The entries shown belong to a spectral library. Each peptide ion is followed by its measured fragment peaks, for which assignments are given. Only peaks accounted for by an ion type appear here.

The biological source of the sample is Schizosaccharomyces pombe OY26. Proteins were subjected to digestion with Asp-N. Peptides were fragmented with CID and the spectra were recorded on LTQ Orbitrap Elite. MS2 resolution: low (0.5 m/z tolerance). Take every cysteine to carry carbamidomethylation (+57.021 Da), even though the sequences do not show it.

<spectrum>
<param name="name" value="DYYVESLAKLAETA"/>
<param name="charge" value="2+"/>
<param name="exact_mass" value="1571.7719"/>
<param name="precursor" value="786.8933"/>
<mz>442.20 614.39 627.34 632.40 638.93 670.28 692.10 703.45 742.59 757.29 852.41 870.47 871.28 885.54 903.44 941.48 942.39 1032.57 1069.59 1182.63 1183.66 1253.75 1254.73 1382.73 1383.76</mz>
<height>178 179 88 308 86 115 160 314 576 175 182 143 91 144 136 305 97 114 105 312 97 1000 366 459 126</height>
<ann>"b3" "y6-H2O" "b11²⁺" "y6" "y12-H2O²⁺" "b5" "b12²⁺" "y7" "b13²⁺" "b6" "b7-H2O" "b7" "b7 13C" "y9-H2O" "y9" "b8" "b8 13C" "y10" "b9" "b10" "b10 13C" "b11" "b11 13C" "b12" "b12 13C"</ann>
</spectrum>
Posterior probability: 0.99